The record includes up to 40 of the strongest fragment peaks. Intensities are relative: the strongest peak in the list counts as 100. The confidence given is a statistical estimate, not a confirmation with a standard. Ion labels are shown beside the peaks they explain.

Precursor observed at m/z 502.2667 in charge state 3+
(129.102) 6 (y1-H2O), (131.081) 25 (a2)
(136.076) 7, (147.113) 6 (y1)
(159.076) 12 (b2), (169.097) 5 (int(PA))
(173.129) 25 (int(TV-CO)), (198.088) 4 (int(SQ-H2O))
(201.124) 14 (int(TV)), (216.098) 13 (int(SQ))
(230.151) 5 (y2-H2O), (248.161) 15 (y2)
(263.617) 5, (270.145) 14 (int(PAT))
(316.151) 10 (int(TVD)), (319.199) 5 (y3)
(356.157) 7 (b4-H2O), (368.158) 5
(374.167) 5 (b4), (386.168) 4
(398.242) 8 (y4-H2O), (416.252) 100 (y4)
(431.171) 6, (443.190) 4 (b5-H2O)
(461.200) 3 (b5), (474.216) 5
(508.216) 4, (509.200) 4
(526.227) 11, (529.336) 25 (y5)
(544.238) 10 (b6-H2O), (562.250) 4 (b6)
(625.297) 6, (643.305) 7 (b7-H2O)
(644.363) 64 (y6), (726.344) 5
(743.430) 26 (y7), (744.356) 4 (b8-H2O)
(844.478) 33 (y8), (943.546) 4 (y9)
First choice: SASQSTVTVDIPATK
Probability correct: 0.99
Elemental formula: C63H109N17O25
Monoisotopic mass: 1503.7781 Da
Cleavages seen: 12 of 14
Measured neutral mass: 1503.778 Da
Stretches of unproven order: S1-A2, S3-Q4

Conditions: The sample was taken from Lathyrus oleraceus. Conditions of this sample: material: chloroplast membrane fraction; extract: sucrose gradient membrane fraction, in-gel tryptic digest. Enzymatic digestion was performed using trypsin. Analysis was carried out on Orbitrap Eclipse.